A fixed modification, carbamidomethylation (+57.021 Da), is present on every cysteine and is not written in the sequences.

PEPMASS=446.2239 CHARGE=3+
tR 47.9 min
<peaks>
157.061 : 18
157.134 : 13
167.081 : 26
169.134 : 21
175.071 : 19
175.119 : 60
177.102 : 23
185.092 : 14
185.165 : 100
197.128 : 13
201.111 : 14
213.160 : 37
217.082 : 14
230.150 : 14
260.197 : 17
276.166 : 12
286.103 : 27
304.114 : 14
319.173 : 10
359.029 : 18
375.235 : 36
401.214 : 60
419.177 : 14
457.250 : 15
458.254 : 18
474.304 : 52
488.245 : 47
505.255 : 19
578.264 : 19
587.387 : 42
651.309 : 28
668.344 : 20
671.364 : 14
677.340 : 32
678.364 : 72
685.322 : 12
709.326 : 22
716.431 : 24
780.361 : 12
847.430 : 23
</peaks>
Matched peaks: 175.119: y(1) +R; 401.214: y(3) +PE; 201.111: y(3)^2+; 488.245: y(4) +S; 651.309: y(5) +Y; 847.430: y(7) +PV; 668.344: b(6)-H2O
Top hit: EMTKPVYSPER
Est. probability: 99%
Molecular formula: C58H93N15O19S
Calculated monoisotopic mass: 1335.6493 Da
Matched intensity: 24%
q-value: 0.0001
From protein: tRNA (cytidine/uridine-2'-O-)-methyltransferase TrmJ (trmJ, Q5LRS0)

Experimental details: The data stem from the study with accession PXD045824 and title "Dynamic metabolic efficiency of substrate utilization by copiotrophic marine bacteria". The study covers Alteromonas macleodii and Ruegeria pomeroyi DSS-3. Experimental condition: strain: DSS-3; material: cells; medium: acetate. Protein cleavage by trypsin. These spectra were measured on Orbitrap Fusion.